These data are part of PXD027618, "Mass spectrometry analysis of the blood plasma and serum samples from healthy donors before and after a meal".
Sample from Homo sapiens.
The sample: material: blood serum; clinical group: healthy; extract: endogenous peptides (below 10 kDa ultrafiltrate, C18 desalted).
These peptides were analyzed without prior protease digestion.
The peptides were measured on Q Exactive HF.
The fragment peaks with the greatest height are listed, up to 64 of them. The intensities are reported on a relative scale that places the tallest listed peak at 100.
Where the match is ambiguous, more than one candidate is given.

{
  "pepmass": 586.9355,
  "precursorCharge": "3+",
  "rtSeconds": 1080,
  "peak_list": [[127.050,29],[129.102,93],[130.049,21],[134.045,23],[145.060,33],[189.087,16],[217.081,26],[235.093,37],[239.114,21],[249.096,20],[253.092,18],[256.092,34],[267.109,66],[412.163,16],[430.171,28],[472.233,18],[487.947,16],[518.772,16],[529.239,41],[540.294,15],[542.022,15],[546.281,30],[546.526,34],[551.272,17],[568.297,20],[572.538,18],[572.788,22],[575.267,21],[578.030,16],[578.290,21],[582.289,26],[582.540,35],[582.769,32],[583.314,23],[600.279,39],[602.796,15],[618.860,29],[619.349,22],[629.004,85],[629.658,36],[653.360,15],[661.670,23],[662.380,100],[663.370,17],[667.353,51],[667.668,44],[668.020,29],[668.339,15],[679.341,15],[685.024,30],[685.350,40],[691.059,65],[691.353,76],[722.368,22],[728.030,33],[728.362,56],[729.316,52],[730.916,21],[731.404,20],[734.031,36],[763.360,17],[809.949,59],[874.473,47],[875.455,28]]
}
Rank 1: HEYVAEVEKHSSQTD
P(correct): 99%
Elemental formula: C74H111N21O29 | Precursor mass error: -0.6 ppm | Explained intensity: 19% | Cleavages seen: 7 of 14 | Protein: Hematopoietic lineage cell-specific protein (HCLS1, P14317) | Protein positions: 101-115 | Taxon: Homo sapiens | Order taken from the database: H1-E2, V7-Q13
Labelled peaks:
ion	m/z
y1	134.05
y2-H2O	217.08
y2	235.09
a2	239.11
b2-H2O	249.10
b2	267.11
b3-H2O	412.16
b3	430.17
b4	529.24
b5	600.28
b10-H2O^2+	602.80
b6	729.32